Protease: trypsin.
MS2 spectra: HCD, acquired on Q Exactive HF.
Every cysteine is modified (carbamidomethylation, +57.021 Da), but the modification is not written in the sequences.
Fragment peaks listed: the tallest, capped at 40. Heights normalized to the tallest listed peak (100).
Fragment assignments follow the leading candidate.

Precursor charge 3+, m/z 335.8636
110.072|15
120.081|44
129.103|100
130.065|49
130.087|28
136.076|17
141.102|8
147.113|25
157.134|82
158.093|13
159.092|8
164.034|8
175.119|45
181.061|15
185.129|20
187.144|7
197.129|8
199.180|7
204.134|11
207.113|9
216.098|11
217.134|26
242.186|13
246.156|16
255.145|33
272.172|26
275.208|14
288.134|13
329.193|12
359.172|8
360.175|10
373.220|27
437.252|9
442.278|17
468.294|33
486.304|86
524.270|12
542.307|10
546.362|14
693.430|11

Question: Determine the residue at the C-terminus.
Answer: K, that is, lysine.

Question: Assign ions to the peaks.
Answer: 120.081: F immonium; 129.103: y1-H2O; 130.087: y1-NH3; 147.113: y1; 216.098: b2; 275.208: y2; 546.362: y5; 693.430: y6

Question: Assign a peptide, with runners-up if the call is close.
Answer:
- SQPFSALKK (confidence 0.99)

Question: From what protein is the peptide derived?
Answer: Carboxypeptidase M (Cpm, Q80V42), residues 382 to 390.

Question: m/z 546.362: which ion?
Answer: m/z 546.362, ion y5, the last 5 residues (SALKK), charge 1+.